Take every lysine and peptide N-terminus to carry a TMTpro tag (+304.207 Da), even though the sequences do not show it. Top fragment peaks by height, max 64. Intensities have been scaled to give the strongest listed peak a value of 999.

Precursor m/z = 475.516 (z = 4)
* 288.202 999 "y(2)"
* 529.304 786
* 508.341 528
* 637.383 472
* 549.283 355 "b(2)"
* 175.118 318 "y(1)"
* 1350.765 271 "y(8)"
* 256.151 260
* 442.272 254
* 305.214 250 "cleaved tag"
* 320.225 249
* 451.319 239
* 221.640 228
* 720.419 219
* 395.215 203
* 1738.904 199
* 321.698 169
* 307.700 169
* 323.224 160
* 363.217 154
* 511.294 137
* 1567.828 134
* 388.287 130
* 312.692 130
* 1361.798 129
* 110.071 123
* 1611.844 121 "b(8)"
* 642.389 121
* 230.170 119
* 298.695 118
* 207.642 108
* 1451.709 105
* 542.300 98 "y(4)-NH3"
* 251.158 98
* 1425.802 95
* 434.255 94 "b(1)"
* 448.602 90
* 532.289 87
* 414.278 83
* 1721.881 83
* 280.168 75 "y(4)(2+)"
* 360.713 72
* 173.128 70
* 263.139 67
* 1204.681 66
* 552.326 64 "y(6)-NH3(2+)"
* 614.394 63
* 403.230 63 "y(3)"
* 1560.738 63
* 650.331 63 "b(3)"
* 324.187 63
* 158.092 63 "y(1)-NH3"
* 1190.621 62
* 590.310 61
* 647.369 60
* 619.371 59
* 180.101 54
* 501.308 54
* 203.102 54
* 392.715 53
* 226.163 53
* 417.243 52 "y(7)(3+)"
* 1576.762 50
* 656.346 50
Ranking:
#1 EDTEKERDLR, very strong
Modified residues: only the fixed ones
Elemental formula: C67[13C]14H137N19[15N]4O28
Calculated mass: 1898.0354 Da
Cleavages seen: 7 of 9
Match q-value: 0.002
Protein's organism: Mus musculus
Stretches of unproven order: E4-E6

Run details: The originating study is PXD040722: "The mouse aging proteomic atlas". The sample comes from Mus musculus. Sample details: strain: C57BL/6J; genotype: wild type; mixed in run: ages 6, 15, 24 and 30 months. The protease used was trypsin. Analysis was carried out on Orbitrap Fusion Lumos.